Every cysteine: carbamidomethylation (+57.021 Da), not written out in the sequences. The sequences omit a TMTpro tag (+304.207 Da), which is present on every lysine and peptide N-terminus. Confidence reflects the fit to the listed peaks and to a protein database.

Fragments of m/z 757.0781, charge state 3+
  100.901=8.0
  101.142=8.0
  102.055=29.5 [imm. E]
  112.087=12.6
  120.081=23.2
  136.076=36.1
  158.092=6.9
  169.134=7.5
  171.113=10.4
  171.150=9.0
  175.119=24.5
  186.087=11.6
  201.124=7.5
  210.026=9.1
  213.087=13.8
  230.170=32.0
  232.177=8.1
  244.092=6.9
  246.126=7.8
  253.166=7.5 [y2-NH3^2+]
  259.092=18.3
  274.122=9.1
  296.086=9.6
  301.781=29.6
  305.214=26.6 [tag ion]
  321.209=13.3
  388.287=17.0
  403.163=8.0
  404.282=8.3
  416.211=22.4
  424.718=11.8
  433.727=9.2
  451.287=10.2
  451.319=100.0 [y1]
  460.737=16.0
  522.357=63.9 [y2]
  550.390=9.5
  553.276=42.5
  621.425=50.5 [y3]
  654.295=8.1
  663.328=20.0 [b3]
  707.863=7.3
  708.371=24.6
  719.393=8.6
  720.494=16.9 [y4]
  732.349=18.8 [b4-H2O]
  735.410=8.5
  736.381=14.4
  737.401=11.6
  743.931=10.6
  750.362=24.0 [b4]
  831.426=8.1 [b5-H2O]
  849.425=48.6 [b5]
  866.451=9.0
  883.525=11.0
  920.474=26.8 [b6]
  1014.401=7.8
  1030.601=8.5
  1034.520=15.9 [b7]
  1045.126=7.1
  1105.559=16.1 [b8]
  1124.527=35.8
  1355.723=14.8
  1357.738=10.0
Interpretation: QDDSVANAEDSLVVAK
Conf.: almost certain, 99%
Other contenders: nothing close
Precursor mass error: +1.3 ppm
Cleavages seen: 10 of 15
Precursor neutral mass: 2268.212 Da
Order not shown by the fragments: Q1-D3, E9-L12

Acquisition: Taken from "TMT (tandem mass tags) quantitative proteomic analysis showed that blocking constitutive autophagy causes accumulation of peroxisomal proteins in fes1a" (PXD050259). Derived from Arabidopsis thaliana. Conditions of this sample: material: seedlings; medium: MS solid medium. The protein sample was treated with trypsin for digestion. Instrument: Q Exactive HF, HCD.